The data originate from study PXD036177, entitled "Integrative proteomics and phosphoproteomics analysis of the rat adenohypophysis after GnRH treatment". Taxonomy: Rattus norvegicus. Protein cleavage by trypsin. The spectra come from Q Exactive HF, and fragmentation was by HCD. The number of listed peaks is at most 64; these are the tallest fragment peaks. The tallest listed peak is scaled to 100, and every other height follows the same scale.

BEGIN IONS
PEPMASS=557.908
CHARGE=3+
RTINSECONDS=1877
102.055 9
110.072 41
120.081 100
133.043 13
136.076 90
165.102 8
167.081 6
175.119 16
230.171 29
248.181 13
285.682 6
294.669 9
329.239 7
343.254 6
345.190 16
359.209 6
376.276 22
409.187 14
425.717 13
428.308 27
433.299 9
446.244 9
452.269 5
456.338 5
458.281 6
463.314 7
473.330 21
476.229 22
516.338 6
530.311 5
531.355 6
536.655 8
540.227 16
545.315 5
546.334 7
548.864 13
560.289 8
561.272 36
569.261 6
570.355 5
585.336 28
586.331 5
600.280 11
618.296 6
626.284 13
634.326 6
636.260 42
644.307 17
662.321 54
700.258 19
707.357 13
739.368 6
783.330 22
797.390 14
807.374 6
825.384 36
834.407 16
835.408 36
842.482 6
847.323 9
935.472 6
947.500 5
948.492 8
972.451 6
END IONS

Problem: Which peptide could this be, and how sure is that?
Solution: (+229.16)-ESDTYFC(+57.02)MSM(+15.99)R
Confidence in the match: 95%

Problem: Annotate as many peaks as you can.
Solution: 120.081 imm F | 136.076 imm Y | 662.321 b4 | 636.260 y5-CH4SO | 561.272 b3 | 825.384 b5 | 230.171 whole tag | 783.330 y6-CH4SO | 476.229 y4-CH4SO | 700.258 y5 | 644.307 b4-H2O | 175.119 y1 | 540.227 y4 | 345.190 y3-CH4SO | 797.390 a5 | 409.187 y3 | 133.043 imm C(cam) | 446.244 b2 | 102.055 imm E | 847.323 y6 | 972.451 b6 | 634.326 a4 | 807.374 b5-H2O